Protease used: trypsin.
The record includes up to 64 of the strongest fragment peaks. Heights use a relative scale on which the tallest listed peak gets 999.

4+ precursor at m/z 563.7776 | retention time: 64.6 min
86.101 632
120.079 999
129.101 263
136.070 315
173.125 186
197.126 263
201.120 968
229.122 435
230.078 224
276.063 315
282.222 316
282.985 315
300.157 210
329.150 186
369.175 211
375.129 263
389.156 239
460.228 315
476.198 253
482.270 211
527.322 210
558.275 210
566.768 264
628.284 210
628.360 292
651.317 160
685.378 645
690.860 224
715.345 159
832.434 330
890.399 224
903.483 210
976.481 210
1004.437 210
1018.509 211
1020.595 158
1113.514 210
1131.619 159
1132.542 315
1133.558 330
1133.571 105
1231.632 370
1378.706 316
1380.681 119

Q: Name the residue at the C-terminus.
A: Lysine, K.

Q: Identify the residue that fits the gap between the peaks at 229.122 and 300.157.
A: A residue mass of 71.037, that of alanine (A), matches the observed gap of 71.035.

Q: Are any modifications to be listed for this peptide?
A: Yes. Modification(s): carbamidomethylation on C6.

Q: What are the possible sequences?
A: DLASLC[Carbamidomethyl]DVFVNDAFGTSHRK (near certain)

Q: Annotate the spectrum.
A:
120.08  imm. F
201.12  a2
685.38  y6
229.12  b2
1231.63  y11
832.43  y7
1378.71  y12
460.23  y12^3+
1132.54  y10
628.36  y5
566.77  y10^2+
230.08  int. ND
369.18  b4-H2O
482.27  b5-H2O
1018.51  y9
300.16  b3
558.28  y10-NH3^2+
903.48  y8
329.15  int. VND

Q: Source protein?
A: Phosphoglycerate kinase (pgk, P56154, Helicobacter pylori), residues 140 to 159.

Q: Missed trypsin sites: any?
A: Total missed: 1 (after R19).

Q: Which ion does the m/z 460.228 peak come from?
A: Ion y12^3+ is the peak at m/z 460.228: the last 12 residues (FVNDAFGTSHRK), charge 3+.

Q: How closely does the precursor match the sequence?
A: Computed m/z 563.7746, giving +5.4 ppm error.